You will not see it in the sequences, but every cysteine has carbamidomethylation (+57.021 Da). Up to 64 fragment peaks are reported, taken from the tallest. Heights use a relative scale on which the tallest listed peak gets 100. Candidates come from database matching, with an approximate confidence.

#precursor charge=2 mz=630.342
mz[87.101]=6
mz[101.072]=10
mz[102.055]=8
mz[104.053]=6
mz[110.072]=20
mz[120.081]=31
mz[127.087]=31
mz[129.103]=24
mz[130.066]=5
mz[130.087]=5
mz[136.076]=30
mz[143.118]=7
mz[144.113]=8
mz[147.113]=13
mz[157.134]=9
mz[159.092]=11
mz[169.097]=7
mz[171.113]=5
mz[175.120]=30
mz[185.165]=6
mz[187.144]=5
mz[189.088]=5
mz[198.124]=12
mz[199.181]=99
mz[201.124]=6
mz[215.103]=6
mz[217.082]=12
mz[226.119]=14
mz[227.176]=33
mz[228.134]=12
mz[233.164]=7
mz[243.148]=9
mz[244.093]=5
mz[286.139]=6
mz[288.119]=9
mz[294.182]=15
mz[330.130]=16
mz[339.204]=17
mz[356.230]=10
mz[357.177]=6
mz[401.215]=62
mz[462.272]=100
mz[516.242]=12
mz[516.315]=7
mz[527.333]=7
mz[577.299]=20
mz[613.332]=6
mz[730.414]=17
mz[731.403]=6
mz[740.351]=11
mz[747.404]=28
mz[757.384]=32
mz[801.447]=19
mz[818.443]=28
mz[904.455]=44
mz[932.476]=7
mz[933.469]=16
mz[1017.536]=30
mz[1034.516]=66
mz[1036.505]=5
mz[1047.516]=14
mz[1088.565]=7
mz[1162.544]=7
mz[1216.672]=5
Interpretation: K(carb)ALFQLDPER
Confidence in the match: 75%
Also possible: (carb)-KALFQLDPER (5%); (carb)-KAIFQLDPER (5%)
Peak assignments for the first candidate:
y3	401.215
y7	904.455
y6	757.384
Imm-F	120.081
y1	175.120
y8	1017.536
b3-NH3	339.204
b2-NH3	226.119
y4	516.242
y6-NH3	740.351
Imm-Q	101.072
b3	356.230
b2	243.148
a1	144.113
Imm-E	102.055
y9	1088.565
internal QLD	357.177

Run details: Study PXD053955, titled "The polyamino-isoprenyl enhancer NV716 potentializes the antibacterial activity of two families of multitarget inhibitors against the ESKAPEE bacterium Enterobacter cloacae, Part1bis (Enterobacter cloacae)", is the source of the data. The sample originates from Enterobacter cloacae. Experimental condition: strain: ATCC 23355; material: cell lysate; extract: streptavidin enrichment of click-labelled proteins. The peptides result from digestion with trypsin. Instrument: Q Exactive Plus. Fragment m/z values are singly charged equivalents where a charge could be assigned, and as recorded otherwise.